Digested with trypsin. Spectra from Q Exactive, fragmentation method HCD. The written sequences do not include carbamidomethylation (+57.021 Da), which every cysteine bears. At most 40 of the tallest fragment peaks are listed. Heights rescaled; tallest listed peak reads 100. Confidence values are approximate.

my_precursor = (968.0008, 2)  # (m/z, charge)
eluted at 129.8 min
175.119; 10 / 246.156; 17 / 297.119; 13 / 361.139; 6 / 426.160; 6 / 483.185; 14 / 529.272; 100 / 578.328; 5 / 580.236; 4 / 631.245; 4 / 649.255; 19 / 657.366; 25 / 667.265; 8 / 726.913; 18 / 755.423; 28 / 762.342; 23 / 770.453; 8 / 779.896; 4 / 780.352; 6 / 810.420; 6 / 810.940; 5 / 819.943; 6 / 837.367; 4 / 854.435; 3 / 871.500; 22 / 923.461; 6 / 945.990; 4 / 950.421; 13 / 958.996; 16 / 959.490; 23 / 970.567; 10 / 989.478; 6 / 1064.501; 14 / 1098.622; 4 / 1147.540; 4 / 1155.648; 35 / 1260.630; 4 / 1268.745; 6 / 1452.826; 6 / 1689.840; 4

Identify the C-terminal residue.
The residue is arginine (R).

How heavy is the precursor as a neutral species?
1933.987 Da, calculated as (m/z − 1.00728) × 2.

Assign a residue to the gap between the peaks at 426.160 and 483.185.
A gap of 57.025 fits glycine (G), residue mass 57.021.

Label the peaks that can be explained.
| m/z | ion |
|---|---|
| 529.272 | y(5) |
| 1155.648 | y(11) |
| 755.423 | y(15)^2 |
| 657.366 | y(6) |
| 959.490 | parent-NH3^2 |
| 762.342 | b(8)-H2O |
| 871.500 | y(8) |
| 649.255 | b(7)-H2O |
| 726.913 | y(14)^2 |
| 246.156 | y(2) |
| 958.996 | parent-H2O^2 |
| 483.185 | b(5) |
| 1064.501 | b(11) |
| 297.119 | b(3) |
| 175.119 | y(1) |
| 970.567 | y(9) |
| 667.265 | b(7) |
| 770.453 | y(7) |
| 819.943 | y(16)^2 |
| 426.160 | b(4) |
| 780.352 | b(8) |
| 1452.826 | y(14) |
| 578.328 | y(11)^2 |
| 810.940 | y(16)-H2O^2 |
| 580.236 | b(6) |
| 1260.630 | b(13)-H2O |
| 1098.622 | y(10) |
| 1689.840 | b(17) |
| 837.367 | b(9) |
| 1147.540 | b(12)-H2O |

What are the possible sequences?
{"(-17.03)-QGQEGPSLGQVTLKPGEAR": "confident, 99%"}

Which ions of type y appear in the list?
y1, y2, y5, y6, y7, y8, y9, y10, y11, y14, y15 and y16.

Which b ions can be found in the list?
b3, b4, b5, b6, b7, b8, b9, b11 and b17.